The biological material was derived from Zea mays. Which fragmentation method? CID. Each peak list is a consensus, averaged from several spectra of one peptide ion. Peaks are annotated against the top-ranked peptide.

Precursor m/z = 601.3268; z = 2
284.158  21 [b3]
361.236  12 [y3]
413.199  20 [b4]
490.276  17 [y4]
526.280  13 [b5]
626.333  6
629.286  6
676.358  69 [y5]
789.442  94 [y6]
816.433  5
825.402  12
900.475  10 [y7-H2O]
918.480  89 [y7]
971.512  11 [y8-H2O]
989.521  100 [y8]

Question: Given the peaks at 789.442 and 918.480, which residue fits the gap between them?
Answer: Observed difference: 129.038. Matching residue: glutamate (E). Residue mass: 129.043.

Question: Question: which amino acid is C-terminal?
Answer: Lysine, K.

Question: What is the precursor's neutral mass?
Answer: M = (m/z − 1.00728) × 2 = 1200.639 Da.

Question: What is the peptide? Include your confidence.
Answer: (+42.01)-AVAELWETLK
ID confidence: almost certain, 99%
Alternatives: none close

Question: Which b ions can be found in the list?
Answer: b3, b4 and b5.

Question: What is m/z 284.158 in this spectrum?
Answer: m/z: 284.158 | Ion: b3 | Description: the first 3 residues (AVA), charge 1+

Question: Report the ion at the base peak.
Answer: The signal at m/z 989.521 is annotated y8: the last 8 residues (AELWETLK), charge 1+.